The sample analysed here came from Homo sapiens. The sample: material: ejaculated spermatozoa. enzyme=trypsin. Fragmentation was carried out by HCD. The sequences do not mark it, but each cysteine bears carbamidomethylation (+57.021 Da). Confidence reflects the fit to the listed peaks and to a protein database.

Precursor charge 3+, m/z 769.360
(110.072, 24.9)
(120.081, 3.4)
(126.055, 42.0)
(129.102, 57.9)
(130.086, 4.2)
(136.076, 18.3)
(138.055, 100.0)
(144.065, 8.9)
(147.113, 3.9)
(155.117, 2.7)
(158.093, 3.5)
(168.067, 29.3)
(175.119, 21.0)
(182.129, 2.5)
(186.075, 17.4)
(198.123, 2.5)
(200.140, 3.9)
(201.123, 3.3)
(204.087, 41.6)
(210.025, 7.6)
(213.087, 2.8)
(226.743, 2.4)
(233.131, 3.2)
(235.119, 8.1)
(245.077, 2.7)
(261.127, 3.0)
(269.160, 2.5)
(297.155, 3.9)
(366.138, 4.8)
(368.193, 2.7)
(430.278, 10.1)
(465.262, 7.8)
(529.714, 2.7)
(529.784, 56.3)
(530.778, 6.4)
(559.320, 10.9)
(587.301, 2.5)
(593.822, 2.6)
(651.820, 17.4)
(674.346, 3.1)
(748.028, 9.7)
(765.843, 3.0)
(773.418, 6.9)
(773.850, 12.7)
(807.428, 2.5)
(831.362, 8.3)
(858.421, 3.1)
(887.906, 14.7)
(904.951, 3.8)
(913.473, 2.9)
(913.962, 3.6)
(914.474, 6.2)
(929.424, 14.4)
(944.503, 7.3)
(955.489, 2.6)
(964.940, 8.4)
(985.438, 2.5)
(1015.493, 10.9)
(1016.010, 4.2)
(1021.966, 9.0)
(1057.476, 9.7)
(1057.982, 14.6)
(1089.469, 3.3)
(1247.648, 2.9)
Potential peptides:
* KANAM(ox)LDEDEDERVDEAALR [99%]
Chemical formula: C92H152N28O39S | Calculated mass: 2305.0492 Da | Matched intensity: 31% | Cleavages seen: 14 of 19 | Species: Homo sapiens | Observed mass: 2305.058 Da | Order not shown by the fragments: N3-M5, E8-D9, A17-L19
Peaks accounted for:
(110.072, 24.9) = ?
(120.081, 3.4) = ?
(126.055, 42.0) = ?
(129.102, 57.9) = ?
(130.086, 4.2) = ?
(136.076, 18.3) = ?
(138.055, 100.0) = ?
(144.065, 8.9) = ?
(147.113, 3.9) = ?
(155.117, 2.7) = ?
(158.093, 3.5) = y1-NH3
(168.067, 29.3) = ?
(175.119, 21.0) = y1
(182.129, 2.5) = b2-H2O
(186.075, 17.4) = ?
(198.123, 2.5) = ?
(200.140, 3.9) = b2
(201.123, 3.3) = ?
(204.087, 41.6) = ?
(210.025, 7.6) = ?
(213.087, 2.8) = ?
(226.743, 2.4) = ?
(233.131, 3.2) = ?
(235.119, 8.1) = ?
(245.077, 2.7) = ?
(261.127, 3.0) = ?
(269.160, 2.5) = ?
(297.155, 3.9) = b3-NH3
(366.138, 4.8) = ?
(368.193, 2.7) = b4-NH3
(430.278, 10.1) = y4
(465.262, 7.8) = y8^2
(529.714, 2.7) = ?
(529.784, 56.3) = y9^2
(530.778, 6.4) = ?
(559.320, 10.9) = y5
(587.301, 2.5) = y10^2
(593.822, 2.6) = ?
(651.820, 17.4) = y11^2
(674.346, 3.1) = y6
(748.028, 9.7) = precursor-CH4SO^3
(765.843, 3.0) = ?
(773.418, 6.9) = y7
(773.850, 12.7) = y13^2
(807.428, 2.5) = ?
(831.362, 8.3) = y14^2
(858.421, 3.1) = ?
(887.906, 14.7) = y15^2
(904.951, 3.8) = ?
(913.473, 2.9) = ?
(913.962, 3.6) = ?
(914.474, 6.2) = ?
(929.424, 14.4) = ?
(944.503, 7.3) = ?
(955.489, 2.6) = ?
(964.940, 8.4) = ?
(985.438, 2.5) = ?
(1015.493, 10.9) = ?
(1016.010, 4.2) = ?
(1021.966, 9.0) = ?
(1057.476, 9.7) = b19-H2O^2
(1057.982, 14.6) = b19-H2O^2 iso1
(1089.469, 3.3) = y19^2
(1247.648, 2.9) = ?